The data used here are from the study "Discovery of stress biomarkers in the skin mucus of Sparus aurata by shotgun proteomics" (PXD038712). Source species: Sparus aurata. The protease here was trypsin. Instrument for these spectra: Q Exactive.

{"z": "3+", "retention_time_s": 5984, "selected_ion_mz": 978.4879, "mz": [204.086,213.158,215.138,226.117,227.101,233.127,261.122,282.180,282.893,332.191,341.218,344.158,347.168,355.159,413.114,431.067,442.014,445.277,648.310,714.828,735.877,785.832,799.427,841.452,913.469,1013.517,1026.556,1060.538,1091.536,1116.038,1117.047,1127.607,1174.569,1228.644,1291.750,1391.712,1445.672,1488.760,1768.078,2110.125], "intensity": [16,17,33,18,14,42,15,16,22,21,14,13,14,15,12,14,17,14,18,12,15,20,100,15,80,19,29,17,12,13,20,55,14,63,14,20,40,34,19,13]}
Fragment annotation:
y3: 332.191
y4: 445.277
y7: 799.427
y8: 913.469
y9: 1026.556
y10: 1127.607
y11: 1228.644
y12: 1391.712
y13: 1488.760
b2: 213.158
b3: 341.218
b7: 841.452
b13: 1445.672
y13-18^2: 735.877
b13-17^2: 714.828
int TI: 215.138
int PQ: 226.117
int PY-28: 233.127
int PY: 261.122
int PQE: 355.159
Best hit: IVQTYHVNM(ox)AGTNPYTTINPQEINAK
Certainty: probable
Alternative assignments: n/a
PTMs: oxidation on M9
Calculated monoisotopic mass: 2932.4389 Da
Stretches of unproven order: I1-V2, T4-V7, N8-N13, P20-E22, N24-K26